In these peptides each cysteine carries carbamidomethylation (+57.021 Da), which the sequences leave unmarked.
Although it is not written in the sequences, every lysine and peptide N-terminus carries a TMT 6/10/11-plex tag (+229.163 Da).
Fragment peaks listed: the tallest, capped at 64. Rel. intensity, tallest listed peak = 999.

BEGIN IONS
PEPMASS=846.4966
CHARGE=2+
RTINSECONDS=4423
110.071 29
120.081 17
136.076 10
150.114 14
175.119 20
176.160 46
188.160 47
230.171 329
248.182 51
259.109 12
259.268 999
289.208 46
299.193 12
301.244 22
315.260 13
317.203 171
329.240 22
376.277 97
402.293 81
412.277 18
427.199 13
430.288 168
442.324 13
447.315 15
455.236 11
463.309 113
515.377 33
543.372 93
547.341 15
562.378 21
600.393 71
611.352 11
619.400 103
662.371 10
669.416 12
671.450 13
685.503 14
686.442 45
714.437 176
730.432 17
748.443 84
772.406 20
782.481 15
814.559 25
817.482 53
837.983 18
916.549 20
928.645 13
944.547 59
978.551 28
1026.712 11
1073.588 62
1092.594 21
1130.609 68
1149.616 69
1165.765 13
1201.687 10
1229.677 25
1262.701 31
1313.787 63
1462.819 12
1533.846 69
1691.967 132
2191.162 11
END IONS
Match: SLLGNMVEGVSK
Posterior probability: 0.90
Formula: C68[13C]8H132N16[15N]2O22S; Precursor error: +5.5 ppm; Matched intensity: 53%; From protein: Large ribosomal subunit protein uL6 (rplF, P46898); Protein's organism: Bacillus subtilis; Measured neutral mass: 1690.979 Da; Order not shown by the fragments: M6-V7
Peak labels:
- 376.277: y1
- 463.309: y2
- 562.378: y3
- 619.400: y4
- 748.443: y5
- 978.551: y7
- 1092.594: y8
- 1149.616: y9
- 1262.701: y10
- 317.203: b1
- 430.288: b2
- 543.372: b3
- 600.393: b4
- 714.437: b5
- 944.547: b7
- 1073.588: b8
- 1130.609: b9
- 1229.677: b10
- 730.432: y5-H2O
- 412.277: b2-H2O
- 289.208: a1
- 402.293: a2
- 515.377: a3
- 686.442: a5
- 916.549: a7
- 1201.687: a10
- 837.983: precursor-NH3²⁺
- 230.171: intact tag

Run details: The origin of the sample is Bacillus subtilis PY79. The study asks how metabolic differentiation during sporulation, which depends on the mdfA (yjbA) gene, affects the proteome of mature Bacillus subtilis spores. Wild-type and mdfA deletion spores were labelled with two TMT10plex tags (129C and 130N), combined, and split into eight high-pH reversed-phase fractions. Sample conditions: strain: PY79; material: mature spores; extract: high pH reversed-phase peptide fraction; fraction: 6. Proteins were cut into peptides with trypsin. Acquisition was done on Orbitrap Fusion.